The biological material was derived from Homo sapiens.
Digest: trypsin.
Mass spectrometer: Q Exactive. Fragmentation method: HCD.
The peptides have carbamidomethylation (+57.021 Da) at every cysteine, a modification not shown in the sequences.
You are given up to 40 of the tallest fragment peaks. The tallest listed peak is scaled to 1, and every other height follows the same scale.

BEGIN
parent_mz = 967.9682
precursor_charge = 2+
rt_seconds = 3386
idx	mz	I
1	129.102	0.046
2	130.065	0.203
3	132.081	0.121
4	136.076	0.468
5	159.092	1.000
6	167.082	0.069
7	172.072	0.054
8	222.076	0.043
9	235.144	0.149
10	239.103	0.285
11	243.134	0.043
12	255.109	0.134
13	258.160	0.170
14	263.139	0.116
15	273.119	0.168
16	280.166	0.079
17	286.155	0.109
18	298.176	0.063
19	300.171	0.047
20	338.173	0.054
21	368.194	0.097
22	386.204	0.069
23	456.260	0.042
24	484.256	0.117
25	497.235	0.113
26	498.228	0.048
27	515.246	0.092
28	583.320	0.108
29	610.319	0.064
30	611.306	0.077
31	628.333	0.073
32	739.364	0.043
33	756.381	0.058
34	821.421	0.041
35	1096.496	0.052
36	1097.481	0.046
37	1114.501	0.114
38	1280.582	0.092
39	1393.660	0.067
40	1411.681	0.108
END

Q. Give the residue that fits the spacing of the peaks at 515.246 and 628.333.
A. That is a gap of 113.087, so it matches leucine or isoleucine (L/I) (residue mass 113.084).

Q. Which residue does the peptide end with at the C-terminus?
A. That is glycine (G).

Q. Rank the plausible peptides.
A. GNTIEIQGDDAPSLWVYG (confidence 99%)

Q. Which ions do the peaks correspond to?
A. {"136.076": "immonium Y", "159.092": "immonium W", "172.072": "b2", "235.144": "internal VY-28", "239.103": "y2", "243.134": "internal IE", "255.109": "b3-18", "258.160": "internal WV-28", "263.139": "internal VY", "273.119": "b3", "280.166": "internal PSL-18", "286.155": "internal WV", "298.176": "internal PSL", "300.171": "internal LW", "338.173": "y3", "368.194": "b4-18", "386.204": "b4", "484.256": "internal PSLW", "497.235": "b5-18", "515.246": "b5", "610.319": "b6-18", "611.306": "b6-17", "628.333": "b6", "739.364": "b7-17", "821.421": "y7", "1096.496": "b11-18", "1097.481": "b11-17", "1114.501": "b11", "1280.582": "b13-18", "1393.660": "b14-18", "1411.681": "b14"}

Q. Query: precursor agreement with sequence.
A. The theoretical value, m/z 967.9602, yields a relative error of +8.3 ppm.